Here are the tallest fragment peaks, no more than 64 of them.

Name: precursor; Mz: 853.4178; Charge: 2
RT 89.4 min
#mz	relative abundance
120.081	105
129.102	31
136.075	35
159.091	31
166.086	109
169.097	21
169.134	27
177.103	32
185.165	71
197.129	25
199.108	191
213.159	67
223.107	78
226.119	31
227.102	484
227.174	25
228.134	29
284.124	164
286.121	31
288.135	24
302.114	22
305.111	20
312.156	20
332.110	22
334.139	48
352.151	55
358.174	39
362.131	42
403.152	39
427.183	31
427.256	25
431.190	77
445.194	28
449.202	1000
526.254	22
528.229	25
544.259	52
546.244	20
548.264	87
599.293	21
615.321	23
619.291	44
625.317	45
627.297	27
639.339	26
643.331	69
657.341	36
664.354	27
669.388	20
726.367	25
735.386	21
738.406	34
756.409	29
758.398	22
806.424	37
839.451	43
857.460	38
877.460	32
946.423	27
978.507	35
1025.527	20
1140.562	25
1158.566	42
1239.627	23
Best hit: LVVDDTLTWDVPEGF
Confidence: 99%
Also possible: none found
Modifications: none; Monoisotopic mass: 1704.8247 Da; Precursor error: -2.1 ppm; Explained intensity: 77%; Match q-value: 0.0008; Protein match: Uncharacterized protein (PSYICH_LOCUS14928, A0A9P0GMS7); Residues: 1415-1429; Protein's organism: Psylliodes chrysocephalus; Observed mass: 1704.821 Da; Residues the ladder does not order: L1-V2, V3-D4, D5-T6, W9-D10
Peak identities:
ion	m/z
imm(F)	120.081
imm(W)	159.091
y1	166.086
int VP-28	169.134
a2	185.165
int VP	197.129
int PE-28	199.108
b2	213.159
y2	223.107
int PE	227.102
int PEG	284.124
int TW	288.135
int WD	302.114
int DVP	312.156
int DDT	332.110
y3-18	334.139
y3	352.151
b4	427.256
y4-18	431.190
int DDTL	445.194
y4	449.202
y5	548.264
b6-18	625.317
b6	643.331
b7-18	738.406
b7	756.409
b8-18	839.451
b8	857.460
b9-18	1025.527
b10-18	1140.562
b10	1158.566
b11-18	1239.627

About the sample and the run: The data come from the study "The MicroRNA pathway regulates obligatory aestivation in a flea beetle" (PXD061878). The sample derives from Psylliodes chrysocephalus. Experimental condition: material: whole body, adult females (pool of 4). Enzyme used for proteolysis: trypsin. Note that the data were acquired on Q Exactive with HCD fragmentation.